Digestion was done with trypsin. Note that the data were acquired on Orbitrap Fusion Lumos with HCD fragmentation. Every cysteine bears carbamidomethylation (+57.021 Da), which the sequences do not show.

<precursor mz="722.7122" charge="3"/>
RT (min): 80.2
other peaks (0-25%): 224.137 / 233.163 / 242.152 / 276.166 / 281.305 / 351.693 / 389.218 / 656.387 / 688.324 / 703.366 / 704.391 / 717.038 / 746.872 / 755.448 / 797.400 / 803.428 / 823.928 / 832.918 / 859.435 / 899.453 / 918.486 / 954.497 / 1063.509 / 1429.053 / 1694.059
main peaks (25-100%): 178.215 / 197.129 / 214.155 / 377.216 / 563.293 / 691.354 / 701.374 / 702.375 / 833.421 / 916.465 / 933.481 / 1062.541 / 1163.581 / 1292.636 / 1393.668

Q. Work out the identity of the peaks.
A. 276.17 y2 +TR, 377.22 y3 +T, 563.29 y4 +W, 691.35 y5 +Q, 933.48 y6 +K(gg), 1062.54 y7 +E, 1163.58 y8 +T, 1292.64 y9 +E, 1393.67 y10 +T, 746.87 y11++ +V, 797.40 y12++ +T, 832.92 y13++ +A, 242.15 b2 +QL, 389.22 b3 +F, 916.47 y6-NH3, 688.32 y10-H2O++, 224.14 b2-H2O, 656.39 b6-H2O, 755.45 b7-H2O, 214.16 a2, 717.04 prec-NH3+++, 833.42 y13++ isotope

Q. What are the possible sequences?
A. QLFIATVTETEK(gg)QWTTR
Confidence: 0.99

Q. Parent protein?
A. Zinc-regulated GTPase metalloprotein activator 1A (ZNG1A, Q9BRT8), residues 371 to 387.

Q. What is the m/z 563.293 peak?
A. The signal at m/z 563.293 corresponds to y4, namely the last 4 residues (WTTR), charge 1+.

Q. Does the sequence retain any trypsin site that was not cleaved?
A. Missed sites: 0.

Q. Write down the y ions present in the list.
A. y2, y3, y4, y5, y6, y7, y8, y9, y10, y11, y12 and y13.